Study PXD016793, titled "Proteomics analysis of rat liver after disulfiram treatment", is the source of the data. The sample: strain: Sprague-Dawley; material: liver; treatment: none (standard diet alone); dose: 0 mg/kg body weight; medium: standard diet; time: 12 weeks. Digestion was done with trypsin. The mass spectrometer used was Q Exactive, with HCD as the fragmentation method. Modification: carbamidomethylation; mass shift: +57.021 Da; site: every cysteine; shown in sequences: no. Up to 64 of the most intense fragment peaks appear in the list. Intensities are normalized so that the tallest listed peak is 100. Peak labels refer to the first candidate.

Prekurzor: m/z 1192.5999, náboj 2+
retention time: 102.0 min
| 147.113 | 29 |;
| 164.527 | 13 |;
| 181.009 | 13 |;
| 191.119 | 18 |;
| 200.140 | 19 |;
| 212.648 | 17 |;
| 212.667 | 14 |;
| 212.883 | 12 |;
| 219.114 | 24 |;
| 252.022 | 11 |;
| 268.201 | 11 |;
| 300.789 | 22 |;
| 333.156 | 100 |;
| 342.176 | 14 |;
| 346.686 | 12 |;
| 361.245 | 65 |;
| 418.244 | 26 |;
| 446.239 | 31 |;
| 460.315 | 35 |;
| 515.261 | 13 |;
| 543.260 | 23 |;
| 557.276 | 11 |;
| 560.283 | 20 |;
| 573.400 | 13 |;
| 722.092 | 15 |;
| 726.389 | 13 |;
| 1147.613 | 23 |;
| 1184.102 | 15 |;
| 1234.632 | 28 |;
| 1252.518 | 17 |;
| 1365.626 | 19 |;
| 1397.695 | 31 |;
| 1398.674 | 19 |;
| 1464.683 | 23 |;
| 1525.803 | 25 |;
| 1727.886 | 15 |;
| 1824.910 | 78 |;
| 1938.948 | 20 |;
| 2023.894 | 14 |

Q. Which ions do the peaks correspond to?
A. [(147.11, "y1+"), (191.12, "a2+"), (219.11, "b2+"), (333.16, "b3+"), (342.18, "NIN internal"), (361.25, "y3+"), (418.24, "a4+"), (446.24, "b4+"), (460.32, "y4+"), (543.26, "b5-NH3+"), (560.28, "b5+"), (573.40, "y5+"), (1147.61, "y11+"), (1184.10, "precursor-NH3++"), (1234.63, "y12+"), (1397.70, "y13+"), (1525.80, "y14+"), (1727.89, "y16+"), (1824.91, "y17+"), (1938.95, "y18+")]

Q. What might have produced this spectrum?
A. AFNINPSDKYSGTCGAQLVTLK
Estimated confidence: 99%

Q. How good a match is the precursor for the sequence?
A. The error is +0.4 ppm, given a calculated m/z of 1192.5994.